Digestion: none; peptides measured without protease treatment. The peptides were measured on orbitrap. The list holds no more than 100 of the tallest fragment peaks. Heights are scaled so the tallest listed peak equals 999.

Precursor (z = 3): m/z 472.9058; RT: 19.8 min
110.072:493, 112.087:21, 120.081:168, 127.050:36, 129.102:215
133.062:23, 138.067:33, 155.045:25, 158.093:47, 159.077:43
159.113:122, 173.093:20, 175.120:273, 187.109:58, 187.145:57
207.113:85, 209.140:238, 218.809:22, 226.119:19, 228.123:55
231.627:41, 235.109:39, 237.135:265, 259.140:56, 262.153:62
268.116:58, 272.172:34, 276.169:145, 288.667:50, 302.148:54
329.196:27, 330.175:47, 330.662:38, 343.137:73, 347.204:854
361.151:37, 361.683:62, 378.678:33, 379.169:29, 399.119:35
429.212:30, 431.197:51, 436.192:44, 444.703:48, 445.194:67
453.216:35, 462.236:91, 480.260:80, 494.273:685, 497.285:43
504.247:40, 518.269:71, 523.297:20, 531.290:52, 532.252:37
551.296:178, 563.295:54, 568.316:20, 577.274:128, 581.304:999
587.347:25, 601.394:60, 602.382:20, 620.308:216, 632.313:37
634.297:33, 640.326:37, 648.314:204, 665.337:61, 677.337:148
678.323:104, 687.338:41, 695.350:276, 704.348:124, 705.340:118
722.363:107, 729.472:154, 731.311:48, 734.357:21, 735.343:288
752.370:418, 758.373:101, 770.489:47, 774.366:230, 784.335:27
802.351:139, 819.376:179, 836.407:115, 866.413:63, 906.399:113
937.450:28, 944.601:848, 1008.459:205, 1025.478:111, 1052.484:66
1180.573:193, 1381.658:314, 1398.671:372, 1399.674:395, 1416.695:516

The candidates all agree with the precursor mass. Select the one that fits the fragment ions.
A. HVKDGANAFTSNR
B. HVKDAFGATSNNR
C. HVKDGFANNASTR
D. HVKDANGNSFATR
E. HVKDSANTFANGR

Candidate D, HVKDANGNSFATR.

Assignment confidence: near certain, 99%
Identified fragments: {"y1": 175.120, "y2": 276.169, "y3": 347.204, "y4": 494.273, "y5": 581.304, "y6": 695.350, "y7": 752.370, "y8": 866.413, "y9": 937.450, "y10": 1052.484, "y11": 1180.573, "y12 2+": 640.326, "b2": 237.135, "b4": 480.260, "b5": 551.296, "b6": 665.337, "b7": 722.363, "b7 2+": 361.683, "b8": 836.407, "y1-NH3": 158.093, "y2-NH3": 259.140, "y3-H2O": 329.196, "y3-NH3": 330.175, "y5-H2O": 563.295, "y6-H2O": 677.337, "y6-NH3": 678.323, "y7-H2O": 734.357, "y7-NH3": 735.343, "b4-H2O 2+": 231.627, "b6-NH3": 648.314, "b7-H2O": 704.348, "b7-NH3": 705.340, "b8-NH3": 819.376, "b9-NH3": 906.399, "b9-H2O 2+": 453.216, "a2": 209.140, "a5": 523.297, "precursor": 1416.695, "int AT": 173.093, "int SF-CO": 207.113, "int SF": 235.109, "int KDAN": 429.212, "immonium H": 110.072, "immonium R-NH3": 112.087, "immonium F": 120.081}